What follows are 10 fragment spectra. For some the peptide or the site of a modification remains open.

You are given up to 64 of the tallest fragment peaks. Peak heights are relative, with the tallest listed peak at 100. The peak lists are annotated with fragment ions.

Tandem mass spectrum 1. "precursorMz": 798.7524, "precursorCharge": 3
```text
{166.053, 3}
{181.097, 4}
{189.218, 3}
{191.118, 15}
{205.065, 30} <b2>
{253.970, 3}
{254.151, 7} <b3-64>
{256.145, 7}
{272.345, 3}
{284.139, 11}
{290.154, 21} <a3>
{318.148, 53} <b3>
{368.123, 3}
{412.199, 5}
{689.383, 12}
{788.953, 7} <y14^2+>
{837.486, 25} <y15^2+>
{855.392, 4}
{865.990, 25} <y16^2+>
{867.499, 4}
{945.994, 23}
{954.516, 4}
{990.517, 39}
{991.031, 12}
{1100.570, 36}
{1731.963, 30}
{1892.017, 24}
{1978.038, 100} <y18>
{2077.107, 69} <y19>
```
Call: M(+15.99)GLVSC(+57.02)GPPPELPLAQVFGRPR
P(correct): 0.90
Calculated mass: 2393.2348 Da
Protein: Brevican core protein (BCAN, Q96GW7)
Order not fixed by the main ion series: M1-G2, S5-C6, P9-R22

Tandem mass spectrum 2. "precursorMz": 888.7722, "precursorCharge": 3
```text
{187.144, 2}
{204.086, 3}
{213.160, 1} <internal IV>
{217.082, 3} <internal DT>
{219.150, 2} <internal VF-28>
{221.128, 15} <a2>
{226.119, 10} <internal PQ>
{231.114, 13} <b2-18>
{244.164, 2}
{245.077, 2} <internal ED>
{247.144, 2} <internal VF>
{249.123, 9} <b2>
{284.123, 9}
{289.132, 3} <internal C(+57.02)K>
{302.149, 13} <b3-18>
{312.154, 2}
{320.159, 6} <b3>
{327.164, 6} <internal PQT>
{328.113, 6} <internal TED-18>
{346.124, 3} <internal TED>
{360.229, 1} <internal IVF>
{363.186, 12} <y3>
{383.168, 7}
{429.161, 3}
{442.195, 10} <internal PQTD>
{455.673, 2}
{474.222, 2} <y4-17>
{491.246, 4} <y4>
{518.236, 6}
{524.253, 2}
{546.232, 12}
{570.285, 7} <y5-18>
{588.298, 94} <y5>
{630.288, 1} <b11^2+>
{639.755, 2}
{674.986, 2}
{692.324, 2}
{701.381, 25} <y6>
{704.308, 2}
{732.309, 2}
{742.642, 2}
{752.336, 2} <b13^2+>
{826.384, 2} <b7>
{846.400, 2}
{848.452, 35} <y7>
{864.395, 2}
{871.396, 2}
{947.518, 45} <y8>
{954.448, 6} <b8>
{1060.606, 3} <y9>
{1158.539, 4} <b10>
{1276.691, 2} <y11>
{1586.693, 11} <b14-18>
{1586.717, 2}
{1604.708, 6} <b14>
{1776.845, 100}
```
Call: FTAFC(+57.02)KAQGFTEDTIVFLPQTDK
P(correct): 0.99
Calculated mass: 2663.2941 Da
Protein: Prostaglandin-H2 D-isomerase (PTGDS, P41222)
Order not fixed by the main ion series: F1-T2, F4-A7, G9-F10, T21-K23

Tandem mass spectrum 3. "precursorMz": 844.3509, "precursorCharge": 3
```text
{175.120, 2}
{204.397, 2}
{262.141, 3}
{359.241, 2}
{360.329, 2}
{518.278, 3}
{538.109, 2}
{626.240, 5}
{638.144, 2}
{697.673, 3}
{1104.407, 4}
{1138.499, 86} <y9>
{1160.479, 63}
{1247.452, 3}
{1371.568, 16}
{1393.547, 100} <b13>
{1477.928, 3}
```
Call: AC(+57.02)NC(+57.02)SGLGSKNEDPC(+57.02)FGPC(+57.02)IC(+57.02)K
P(correct): 0.50

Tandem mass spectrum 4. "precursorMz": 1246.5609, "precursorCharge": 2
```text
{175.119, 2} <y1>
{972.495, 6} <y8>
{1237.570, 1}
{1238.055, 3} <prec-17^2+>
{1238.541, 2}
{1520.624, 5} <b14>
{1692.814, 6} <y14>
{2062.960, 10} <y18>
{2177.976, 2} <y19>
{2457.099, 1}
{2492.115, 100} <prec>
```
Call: GQEDASPDRFSNTDYAVGYMLR
P(correct): 0.60

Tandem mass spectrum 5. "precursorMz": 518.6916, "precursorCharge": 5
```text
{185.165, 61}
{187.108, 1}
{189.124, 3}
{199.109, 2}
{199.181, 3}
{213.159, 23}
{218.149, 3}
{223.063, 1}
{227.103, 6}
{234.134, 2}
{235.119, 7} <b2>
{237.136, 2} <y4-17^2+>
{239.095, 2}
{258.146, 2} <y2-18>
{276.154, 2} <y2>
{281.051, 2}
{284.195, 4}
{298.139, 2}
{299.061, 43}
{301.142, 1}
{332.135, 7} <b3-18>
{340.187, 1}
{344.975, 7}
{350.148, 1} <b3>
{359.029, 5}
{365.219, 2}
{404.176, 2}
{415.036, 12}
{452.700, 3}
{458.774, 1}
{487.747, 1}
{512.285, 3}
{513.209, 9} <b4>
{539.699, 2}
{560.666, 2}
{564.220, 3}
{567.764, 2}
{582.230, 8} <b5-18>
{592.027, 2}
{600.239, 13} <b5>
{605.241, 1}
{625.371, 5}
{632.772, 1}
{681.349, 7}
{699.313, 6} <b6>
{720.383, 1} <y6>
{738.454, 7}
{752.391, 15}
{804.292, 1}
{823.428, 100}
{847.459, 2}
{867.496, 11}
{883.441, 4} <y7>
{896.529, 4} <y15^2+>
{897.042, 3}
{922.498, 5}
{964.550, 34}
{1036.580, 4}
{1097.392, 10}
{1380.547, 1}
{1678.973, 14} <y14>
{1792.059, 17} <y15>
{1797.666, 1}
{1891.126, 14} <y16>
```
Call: HPDYSVVLLLRLAKTYETTLEK
P(correct): 0.90
Calculated mass: 2588.4214 Da
Protein: Albumin (ALB, P02768)
Order not fixed by the main ion series: H1-P2, L9-T15, E17-L20, E21-K22

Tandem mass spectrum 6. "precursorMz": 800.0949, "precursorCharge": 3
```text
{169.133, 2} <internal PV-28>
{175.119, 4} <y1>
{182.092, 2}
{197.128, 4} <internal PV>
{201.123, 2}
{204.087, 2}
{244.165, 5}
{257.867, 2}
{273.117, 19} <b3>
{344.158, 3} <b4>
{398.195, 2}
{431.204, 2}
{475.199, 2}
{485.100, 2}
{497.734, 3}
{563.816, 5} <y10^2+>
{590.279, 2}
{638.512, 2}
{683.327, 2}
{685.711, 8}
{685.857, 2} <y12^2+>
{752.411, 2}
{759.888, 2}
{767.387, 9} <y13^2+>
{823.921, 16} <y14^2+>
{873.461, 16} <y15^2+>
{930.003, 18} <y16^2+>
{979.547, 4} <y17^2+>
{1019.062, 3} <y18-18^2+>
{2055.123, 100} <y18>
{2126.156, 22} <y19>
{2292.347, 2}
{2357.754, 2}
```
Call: SGQAPVLVIYEDSKRPSGIPER
P(correct): 0.90
Calculated mass: 2397.2652 Da
Protein: Immunoglobulin lambda variable 3-10 (IGLV3-10, A0A075B6K4)
Order not fixed by the main ion series: S1-Q3, E11-D12, S13-E21

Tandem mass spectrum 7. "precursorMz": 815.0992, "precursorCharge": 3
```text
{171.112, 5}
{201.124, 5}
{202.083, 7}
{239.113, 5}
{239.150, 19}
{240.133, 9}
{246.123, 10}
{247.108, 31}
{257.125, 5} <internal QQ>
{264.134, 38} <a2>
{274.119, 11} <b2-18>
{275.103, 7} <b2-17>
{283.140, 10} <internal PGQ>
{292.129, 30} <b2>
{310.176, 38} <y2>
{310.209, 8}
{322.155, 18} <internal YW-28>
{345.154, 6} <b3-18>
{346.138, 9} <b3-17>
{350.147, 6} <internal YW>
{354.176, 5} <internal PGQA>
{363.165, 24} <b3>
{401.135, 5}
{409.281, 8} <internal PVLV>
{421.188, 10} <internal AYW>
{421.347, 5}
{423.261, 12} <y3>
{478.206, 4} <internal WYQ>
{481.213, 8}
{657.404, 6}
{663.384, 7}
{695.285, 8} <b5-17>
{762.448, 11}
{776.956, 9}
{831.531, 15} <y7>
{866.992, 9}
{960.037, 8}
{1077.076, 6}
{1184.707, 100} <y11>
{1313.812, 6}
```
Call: QYAYWYQQKPGQAPVLVIYK
P(correct): 0.90
Calculated mass: 2442.2736 Da
Protein: Immunoglobulin lambda variable 3-25 (IGLV3-25, P01717)
Order not fixed by the main ion series: Q1-Y2, Y4-K9, P10-A13, P14-V17, Y19-K20

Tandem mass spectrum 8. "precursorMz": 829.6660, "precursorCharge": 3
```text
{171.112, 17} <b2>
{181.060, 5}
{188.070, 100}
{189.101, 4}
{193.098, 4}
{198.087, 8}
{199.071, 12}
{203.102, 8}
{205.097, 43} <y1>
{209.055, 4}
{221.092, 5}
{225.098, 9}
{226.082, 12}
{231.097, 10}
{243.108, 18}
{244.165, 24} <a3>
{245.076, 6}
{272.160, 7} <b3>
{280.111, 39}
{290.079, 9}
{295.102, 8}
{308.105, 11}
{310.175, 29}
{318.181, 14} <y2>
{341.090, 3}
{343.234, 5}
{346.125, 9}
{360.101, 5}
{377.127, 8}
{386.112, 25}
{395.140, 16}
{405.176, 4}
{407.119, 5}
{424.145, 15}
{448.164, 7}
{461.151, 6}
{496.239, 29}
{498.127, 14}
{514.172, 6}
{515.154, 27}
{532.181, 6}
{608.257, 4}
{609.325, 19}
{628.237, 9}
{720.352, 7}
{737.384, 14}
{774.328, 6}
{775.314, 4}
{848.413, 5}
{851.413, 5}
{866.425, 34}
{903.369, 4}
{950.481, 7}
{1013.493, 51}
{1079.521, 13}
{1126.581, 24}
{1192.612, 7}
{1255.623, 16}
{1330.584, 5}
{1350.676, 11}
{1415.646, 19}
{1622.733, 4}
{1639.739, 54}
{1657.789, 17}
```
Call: AVTEDDEDEDDDKEDEVGYIW
P(correct): 0.60

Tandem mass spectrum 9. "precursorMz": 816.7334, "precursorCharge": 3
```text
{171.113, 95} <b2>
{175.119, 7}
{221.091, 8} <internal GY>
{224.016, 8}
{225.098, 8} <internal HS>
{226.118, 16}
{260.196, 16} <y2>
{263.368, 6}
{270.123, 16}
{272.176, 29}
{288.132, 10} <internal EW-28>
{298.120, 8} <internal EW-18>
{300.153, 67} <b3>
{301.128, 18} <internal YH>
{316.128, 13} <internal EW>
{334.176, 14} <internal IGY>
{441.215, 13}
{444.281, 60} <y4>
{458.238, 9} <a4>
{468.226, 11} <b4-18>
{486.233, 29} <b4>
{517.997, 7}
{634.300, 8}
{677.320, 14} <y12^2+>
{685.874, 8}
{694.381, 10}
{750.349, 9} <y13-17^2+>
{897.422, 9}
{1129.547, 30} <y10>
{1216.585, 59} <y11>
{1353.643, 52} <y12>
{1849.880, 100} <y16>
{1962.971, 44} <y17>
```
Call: GLEWIGYIYHSGSTYYNPSLK
P(correct): 0.90
Calculated mass: 2447.1798 Da
Protein: Immunoglobulin heavy variable 4-30-2 (IGHV4-30-2, A0A087WSY4)
Order not fixed by the main ion series: G1-L2, G6-Y9, G12-N17, P18-S19, L20-K21

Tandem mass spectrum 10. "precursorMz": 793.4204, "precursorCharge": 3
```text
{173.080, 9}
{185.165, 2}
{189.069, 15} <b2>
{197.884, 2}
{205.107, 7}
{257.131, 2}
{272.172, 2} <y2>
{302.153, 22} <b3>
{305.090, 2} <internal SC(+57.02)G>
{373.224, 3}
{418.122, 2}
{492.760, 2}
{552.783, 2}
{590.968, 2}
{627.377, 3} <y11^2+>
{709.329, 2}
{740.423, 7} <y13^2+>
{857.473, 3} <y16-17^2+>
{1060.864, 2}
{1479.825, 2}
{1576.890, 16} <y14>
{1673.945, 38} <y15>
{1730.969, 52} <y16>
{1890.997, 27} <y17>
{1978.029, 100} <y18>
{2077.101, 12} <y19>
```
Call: MGLVSC(+57.02)GPPPELPLAQVFGRPR
P(correct): 0.90
Calculated mass: 2377.2399 Da
Protein: Brevican core protein (BCAN, Q96GW7)
Order not fixed by the main ion series: M1-G2, P10-E11, L12-R20, P21-R22

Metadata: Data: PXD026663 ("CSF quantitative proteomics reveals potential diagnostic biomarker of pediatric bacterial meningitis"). This one is from Homo sapiens. Cleavage enzyme: trypsin. Spectra were acquired on Q Exactive. Where isotope peaks gave a fragment's charge, it was converted to its singly charged m/z.